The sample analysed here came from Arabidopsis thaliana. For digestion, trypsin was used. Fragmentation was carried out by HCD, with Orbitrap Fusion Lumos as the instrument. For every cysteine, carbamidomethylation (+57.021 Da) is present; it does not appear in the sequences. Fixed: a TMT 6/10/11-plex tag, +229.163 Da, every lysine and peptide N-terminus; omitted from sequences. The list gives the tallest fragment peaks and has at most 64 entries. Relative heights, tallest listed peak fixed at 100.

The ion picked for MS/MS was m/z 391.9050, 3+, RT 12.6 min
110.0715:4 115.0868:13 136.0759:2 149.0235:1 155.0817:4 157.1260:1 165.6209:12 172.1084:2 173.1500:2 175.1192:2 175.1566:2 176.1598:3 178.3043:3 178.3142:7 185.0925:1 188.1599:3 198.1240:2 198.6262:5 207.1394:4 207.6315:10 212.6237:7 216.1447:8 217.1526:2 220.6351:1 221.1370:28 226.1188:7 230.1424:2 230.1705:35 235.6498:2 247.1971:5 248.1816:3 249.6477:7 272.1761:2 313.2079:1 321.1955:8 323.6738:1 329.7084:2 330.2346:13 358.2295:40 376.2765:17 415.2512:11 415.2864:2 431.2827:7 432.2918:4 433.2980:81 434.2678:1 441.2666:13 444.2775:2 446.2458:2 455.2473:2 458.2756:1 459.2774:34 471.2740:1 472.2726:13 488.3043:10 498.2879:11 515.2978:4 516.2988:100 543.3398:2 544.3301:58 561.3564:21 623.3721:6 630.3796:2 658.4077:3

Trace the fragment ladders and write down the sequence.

The neutral mass is 1172.693 Da for the 3+ precursor at m/z 391.9050.

y series, C-terminal residue first, counted from water plus a proton (19.018):
y1 376.2765: +357.2587 = K(+229.16)
y2 433.2980: +57.0215 = G
y3 561.3564: +128.0584 = Q
y4 658.4077: +97.0513 = P
From: last y ion; to: whole peptide (MH+); difference: 515.29 = an unresolved gap

Here is the b series, read from the N-terminus and starting from a proton (1.007):
b1 358.2295: +357.2222 = Q with the terminal +229.16
b2 459.2774: +101.0479 = T
b3 516.2988: +57.0214 = G

So the match is QTGPQGK, and its mass works out to 1172.692 Da.

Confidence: 99%
Ions assigned:
155.08  int(GP)
198.12  int(PQ-CO)
217.15  y2 2+
226.12  int(PQ)
230.17  intact tag
321.20  y4-NH3 2+
329.71  y4 2+
330.23  a1
358.23  b1
376.28  y1
415.29  y2-H2O
431.28  a2
433.30  y2
441.27  b2-H2O
459.28  b2
488.30  a3
498.29  b3-H2O
516.30  b3
544.33  y3-NH3
561.36  y3
658.41  y4